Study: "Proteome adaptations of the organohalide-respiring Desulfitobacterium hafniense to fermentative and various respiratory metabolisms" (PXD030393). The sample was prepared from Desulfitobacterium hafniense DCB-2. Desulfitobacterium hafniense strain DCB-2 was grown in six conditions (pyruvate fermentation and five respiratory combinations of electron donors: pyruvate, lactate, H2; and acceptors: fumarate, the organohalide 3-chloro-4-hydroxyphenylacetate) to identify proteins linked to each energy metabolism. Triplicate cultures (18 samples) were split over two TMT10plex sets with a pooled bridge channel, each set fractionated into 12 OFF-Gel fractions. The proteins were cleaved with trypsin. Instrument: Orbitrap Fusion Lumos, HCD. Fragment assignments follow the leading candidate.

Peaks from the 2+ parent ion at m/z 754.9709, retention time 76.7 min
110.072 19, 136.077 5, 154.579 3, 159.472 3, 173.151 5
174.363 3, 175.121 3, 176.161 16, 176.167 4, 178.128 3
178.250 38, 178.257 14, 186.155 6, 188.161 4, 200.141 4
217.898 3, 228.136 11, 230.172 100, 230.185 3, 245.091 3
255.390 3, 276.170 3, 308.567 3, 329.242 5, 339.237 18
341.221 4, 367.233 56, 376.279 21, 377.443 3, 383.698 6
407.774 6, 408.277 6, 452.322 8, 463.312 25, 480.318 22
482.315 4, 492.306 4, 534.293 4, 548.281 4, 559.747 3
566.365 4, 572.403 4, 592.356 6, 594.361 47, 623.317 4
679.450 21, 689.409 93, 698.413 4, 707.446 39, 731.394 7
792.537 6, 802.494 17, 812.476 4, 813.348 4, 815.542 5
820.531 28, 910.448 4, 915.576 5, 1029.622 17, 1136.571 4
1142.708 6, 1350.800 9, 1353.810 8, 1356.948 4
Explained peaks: 376.28 y1+ +K[+229.1629], 463.31 y2+ +S, 592.36 y3+ +E, 689.41 y4+ +P, 802.49 y5+ +I, 915.58 y6+ +I, 1029.62 y7+ +N, 1142.71 y8+ +I, 367.23 b1+ +[+229.1629]-H, 480.32 b2+ +I, 594.36 b3+ +N, 707.45 b4+ +I, 820.53 b5+ +I, 339.24 a1+, 452.32 a2+, 566.37 a3+, 679.45 a4+, 792.54 a5+, 200.14 int. IN-CO, 228.14 int. IN, 341.22 int. INI, 110.07 imm H, 230.17 whole tag
Sequences that fit:
* [+229.1629]-HINIIPESK[+229.1629] [very strong]
PTMs: a TMT 6/10/11-plex tag on the N-terminus and a TMT 6/10/11-plex tag on K9
Molecular formula: C63[13C]8H119N15[15N]2O18
Monoisotopic mass: 1507.9128 Da
Intensity explained: 71%
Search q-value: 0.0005
Protein: REase associating with pPIWI RE domain-containing protein (Dhaf_0645, B8FVS4)
Organism: Desulfitobacterium hafniense
Precursor neutral mass: 1507.927 Da